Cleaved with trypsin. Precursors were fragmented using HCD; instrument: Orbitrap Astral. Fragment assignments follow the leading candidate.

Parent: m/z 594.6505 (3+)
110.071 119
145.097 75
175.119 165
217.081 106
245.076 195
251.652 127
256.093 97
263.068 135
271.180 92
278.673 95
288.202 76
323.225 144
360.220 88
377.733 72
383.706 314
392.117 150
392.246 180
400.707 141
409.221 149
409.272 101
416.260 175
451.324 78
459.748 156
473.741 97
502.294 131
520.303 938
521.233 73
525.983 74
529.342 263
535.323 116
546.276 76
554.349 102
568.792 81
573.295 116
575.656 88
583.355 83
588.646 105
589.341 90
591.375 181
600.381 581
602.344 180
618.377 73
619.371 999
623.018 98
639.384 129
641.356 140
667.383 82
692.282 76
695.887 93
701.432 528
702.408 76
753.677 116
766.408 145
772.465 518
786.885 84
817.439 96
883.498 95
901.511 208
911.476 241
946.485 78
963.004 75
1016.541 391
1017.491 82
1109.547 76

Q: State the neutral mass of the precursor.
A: First m/z − 1.00728, then × 3: 1780.930 Da.

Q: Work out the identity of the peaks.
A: 175.119 [y1 +R], 288.202 [y2 +L], 416.260 [y3 +Q], 529.342 [y4 +L], 600.381 [y5 +A], 701.432 [y6 +T], 772.465 [y7 +A], 901.511 [y8 +E], 1016.541 [y9 +D], 392.246 [b1 +(tmtpro)-S], 520.303 [b2 +Q], 619.371 [b3 +V], 766.408 [b4 +M(ox)], 271.180 [y2-NH3], 583.355 [y5-NH3], 377.733 [y7-H2O 2+], 883.498 [y8-H2O], 502.294 [b2-H2O], 602.344 [b3-NH3], 702.408 [b4-CH4SO], 817.439 [b5-CH4SO], 591.375 [a3], 588.646 [precursor-H2O 3+], 217.081 [internal DE-CO], 245.076 [internal DE], 263.068 [internal M(ox)D]

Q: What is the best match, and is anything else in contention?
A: (tmtpro)-SQVM(ox)DEATALQLR
ID confidence: 99%

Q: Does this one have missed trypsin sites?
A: No missed cleavages.

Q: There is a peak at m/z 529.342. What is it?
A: Ion y4 is the peak at m/z 529.342: the last 4 residues (LQLR), charge 1+.

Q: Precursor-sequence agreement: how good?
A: Calculated m/z 594.6511 implies an error of -1.0 ppm.

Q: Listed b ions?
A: b1, b2, b3 and b4.